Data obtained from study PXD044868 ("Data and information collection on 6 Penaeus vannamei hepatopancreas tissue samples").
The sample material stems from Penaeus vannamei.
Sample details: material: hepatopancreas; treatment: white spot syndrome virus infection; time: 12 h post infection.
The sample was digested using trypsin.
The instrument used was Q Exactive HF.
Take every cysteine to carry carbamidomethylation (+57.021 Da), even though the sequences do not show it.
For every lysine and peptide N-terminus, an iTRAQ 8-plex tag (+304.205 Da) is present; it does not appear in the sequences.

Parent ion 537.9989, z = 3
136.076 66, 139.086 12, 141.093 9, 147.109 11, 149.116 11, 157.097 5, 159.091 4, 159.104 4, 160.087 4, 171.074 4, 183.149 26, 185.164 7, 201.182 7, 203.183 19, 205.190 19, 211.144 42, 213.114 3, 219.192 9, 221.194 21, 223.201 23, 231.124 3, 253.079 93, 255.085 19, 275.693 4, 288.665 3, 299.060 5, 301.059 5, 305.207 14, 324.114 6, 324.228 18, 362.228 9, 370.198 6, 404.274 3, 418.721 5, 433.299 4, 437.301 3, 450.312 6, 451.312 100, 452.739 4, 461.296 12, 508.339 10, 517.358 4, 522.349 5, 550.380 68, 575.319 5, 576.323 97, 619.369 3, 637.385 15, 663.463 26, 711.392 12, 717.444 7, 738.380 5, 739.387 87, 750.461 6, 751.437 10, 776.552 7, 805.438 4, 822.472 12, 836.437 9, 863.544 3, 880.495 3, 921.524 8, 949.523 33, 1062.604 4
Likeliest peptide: GVDYPLIVK, probability 0.99
Precursor mass error: -6.7 ppm
Matched intensity: 59%
Cleavages seen: 8 of 8
Peak assignments:
451.312  y1
550.380  y2
275.693  y2^2
663.463  y3
776.552  y4
437.301  y5^2
362.228  b1
461.296  b2
576.323  b3
739.387  b4
836.437  b5
949.523  b6
1062.604  b7
433.299  a2
711.392  a4
921.524  a6
183.149  internal-PL-CO
211.144  internal-PL
136.076  imm(Y)
305.207  cleaved tag